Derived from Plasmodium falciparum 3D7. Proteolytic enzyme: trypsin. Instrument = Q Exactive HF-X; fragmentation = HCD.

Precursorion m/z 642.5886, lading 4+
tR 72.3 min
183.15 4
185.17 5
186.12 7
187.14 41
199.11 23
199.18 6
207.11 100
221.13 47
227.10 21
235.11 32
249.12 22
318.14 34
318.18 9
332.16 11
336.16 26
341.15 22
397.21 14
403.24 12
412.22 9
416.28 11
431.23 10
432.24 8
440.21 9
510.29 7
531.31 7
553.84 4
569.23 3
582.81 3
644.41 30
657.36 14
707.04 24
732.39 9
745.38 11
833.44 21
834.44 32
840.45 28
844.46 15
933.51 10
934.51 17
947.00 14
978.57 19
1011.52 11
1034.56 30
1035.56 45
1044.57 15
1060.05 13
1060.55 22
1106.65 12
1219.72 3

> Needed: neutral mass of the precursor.
In daltons, 2566.325, from (m/z − 1.00728) × 4.

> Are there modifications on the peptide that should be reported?
No, none to report.

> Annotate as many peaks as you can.
a2 (207.11); b2 (235.11); b3-H2O (318.14); b3 (336.16); int(PEN) (341.15); y4 (416.28); b4-H2O (431.23); int(PENV) (440.21); y5 (531.31); y10++ (553.84); y19+++ (707.04); y15++ (840.45); y17++ (947.00); y9 (978.57); y18++ (1011.52); y19++ (1060.05); y19++ iso1 (1060.55); y10 (1106.65); y11 (1219.72)

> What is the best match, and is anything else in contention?
SFTLPENVSEDEIKATFKDGVLK, secure, 99%

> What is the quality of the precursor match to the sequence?
Taking 642.5864 as the calculated m/z, the error equals +3.4 ppm.

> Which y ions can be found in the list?
y4, y5, y9, y10, y11, y15, y17, y18 and y19.

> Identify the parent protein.
Small heat shock protein, putative (PF3D7_1304500, Q8IES0), residues 170 to 192.

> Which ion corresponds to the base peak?
The identity of the m/z 207.11 peak is a2: the first 2 residues (SF), charge 1+, minus CO.